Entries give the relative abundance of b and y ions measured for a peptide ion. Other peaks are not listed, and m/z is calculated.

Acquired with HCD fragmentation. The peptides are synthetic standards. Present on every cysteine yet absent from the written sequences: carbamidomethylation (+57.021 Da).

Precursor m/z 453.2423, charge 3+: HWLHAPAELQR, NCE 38
175.119	45	y1
287.648	88	b4++
303.178	12	y2
323.166	7	b5++
324.146	84	b2
357.201	34	y6++
371.693	4	b6++
407.211	14	b7++
416.262	48	y3
437.230	68	b3
528.275	5	b9++
545.304	52	y4
574.288	12	b4
616.341	100	y5
645.326	7	b5
713.394	98	y6
784.431	14	y7
921.490	2	y8

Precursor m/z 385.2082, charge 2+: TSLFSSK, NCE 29
147.113	19	y1
189.087	46	b2
234.145	41	y2
291.168	4	y5++
321.177	74	y3
468.245	100	y4
581.329	100	y5
668.361	77	y6

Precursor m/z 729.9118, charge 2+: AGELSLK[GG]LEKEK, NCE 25
129.066	9	b2
147.113	29	y1
258.108	62	b3
276.155	34	y2
371.193	22	b4
404.250	36	y3
458.225	19	b5
533.293	30	y4
544.819	36	y8++
571.309	9	b6
592.338	7	b10++
601.361	72	y9++
646.377	40	y5
656.859	16	b11++
665.882	28	y10++
694.393	29	y11++
813.446	27	b7
888.515	60	y6
926.531	16	b8
1001.599	51	y7
1055.573	30	b9
1088.631	100	y8
1183.668	22	b10
1201.715	13	y9
1312.711	27	b11